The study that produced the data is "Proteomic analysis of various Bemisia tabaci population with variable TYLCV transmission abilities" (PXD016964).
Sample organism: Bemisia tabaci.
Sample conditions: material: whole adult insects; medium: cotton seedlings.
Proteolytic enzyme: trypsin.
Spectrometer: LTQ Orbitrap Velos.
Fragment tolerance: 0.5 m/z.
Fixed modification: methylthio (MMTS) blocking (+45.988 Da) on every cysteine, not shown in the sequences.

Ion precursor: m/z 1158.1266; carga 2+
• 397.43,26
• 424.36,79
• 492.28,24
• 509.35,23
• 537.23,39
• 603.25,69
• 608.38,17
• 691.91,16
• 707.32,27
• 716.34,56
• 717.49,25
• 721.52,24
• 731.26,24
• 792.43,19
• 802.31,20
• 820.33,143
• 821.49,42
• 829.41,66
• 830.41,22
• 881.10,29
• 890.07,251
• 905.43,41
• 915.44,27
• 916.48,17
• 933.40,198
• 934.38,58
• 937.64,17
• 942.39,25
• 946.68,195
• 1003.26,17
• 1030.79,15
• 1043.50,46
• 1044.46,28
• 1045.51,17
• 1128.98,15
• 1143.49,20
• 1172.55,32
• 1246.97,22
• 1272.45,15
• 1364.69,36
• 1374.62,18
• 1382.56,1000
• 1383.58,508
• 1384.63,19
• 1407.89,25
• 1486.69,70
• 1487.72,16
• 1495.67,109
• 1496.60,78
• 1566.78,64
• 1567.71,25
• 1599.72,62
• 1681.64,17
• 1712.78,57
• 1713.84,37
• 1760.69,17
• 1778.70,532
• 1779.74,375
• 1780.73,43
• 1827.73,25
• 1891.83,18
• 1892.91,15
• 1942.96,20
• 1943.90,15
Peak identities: 603.25 y5; 716.34 y6 +I; 829.41 y7 +L; 942.39 y8 +L; 1043.50 y9 +T; 1172.55 y10 +E; 1382.56 y12 +PL; 1495.67 y13 +L; 1566.78 y14 +A; 1778.70 y16 +PD; 890.07 y16++; 946.68 y17++ +L; 424.36 b3 +YFI; 537.23 b4 +L; 820.33 b7 +PDA; 933.40 b8 +L; 1143.49 b10 +PL; 1486.69 b13 +ETL; 1599.72 b14 +L; 1712.78 b15 +I; 1827.73 b16 +D; 1942.96 b17 +D; 1364.69 y12-H2O; 731.26 b6-H2O; 802.31 b7-H2O; 915.44 b8-H2O; 509.35 a4; 905.43 a8; 717.49 y6 isotope; 821.49 b7 isotope; 830.41 y7 isotope; 916.48 b8-H2O isotope; 934.38 b8 isotope; 1044.46 y9 isotope; 1383.58 y12 isotope; 1487.72 b13 isotope; 1496.60 y13 isotope; 1567.71 y14 isotope; 1713.84 b15 isotope; 1779.74 y16 isotope; 1943.90 b17 isotope
First choice: YFILPDALPLETLLIDDTPR - very strong, 99%
Calculated monoisotopic mass: 2314.2461 Da | Precursor mass error: -3.2 ppm | Intensity explained: 91% | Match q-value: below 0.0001 | From protein: Small nuclear ribonucleoprotein Sm D1 (BEMITA_LOCUS8764, A0A9P0AGE6) | Protein positions: 67-86 | Protein's organism: Bemisia tabaci | Neutral mass: 2314.239 Da | Stretches of unproven order: Y1-I3, P5-D6, P9-L10, T18-R20